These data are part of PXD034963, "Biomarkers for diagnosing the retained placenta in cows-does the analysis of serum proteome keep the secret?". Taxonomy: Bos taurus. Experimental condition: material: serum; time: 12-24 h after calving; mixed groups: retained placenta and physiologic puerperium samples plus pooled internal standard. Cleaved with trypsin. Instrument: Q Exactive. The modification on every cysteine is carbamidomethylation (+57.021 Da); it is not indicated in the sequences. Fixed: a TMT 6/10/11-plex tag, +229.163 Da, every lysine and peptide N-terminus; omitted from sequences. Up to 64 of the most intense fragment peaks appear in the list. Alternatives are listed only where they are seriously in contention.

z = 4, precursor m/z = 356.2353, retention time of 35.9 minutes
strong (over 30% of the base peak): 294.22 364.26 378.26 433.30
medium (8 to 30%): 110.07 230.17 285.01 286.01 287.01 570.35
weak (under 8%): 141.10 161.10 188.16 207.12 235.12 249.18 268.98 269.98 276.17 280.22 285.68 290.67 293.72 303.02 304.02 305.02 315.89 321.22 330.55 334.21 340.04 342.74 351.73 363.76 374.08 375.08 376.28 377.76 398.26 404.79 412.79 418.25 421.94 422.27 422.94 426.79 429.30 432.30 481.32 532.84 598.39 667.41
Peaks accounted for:
mz,ion
110.07,immonium H
207.12,internal PH-CO
230.17,tag ion
235.12,internal PH
285.68,y(3)^2+
294.22,b(1)^2+
330.55,b(5)^3+
334.21,y(4)^2+
342.74,b(2)^2+
351.73,parent-H2O^4+
376.28,y(1)
378.26,b(3)^2+
418.25,y(6)^2+
426.79,b(4)^2+
433.30,y(2)
570.35,y(3)
667.41,y(4)
Top hit: KPAPHGK
P(correct): 0.99
Modified residues: only the fixed ones; Mass error: -0.1 ppm; Share of listed intensity explained: 61%; Bond coverage: 6 of 6; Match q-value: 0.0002; From protein: Complement C2 (C2, Q3SYW2); Species: Bos taurus; Order not shown by the fragments: none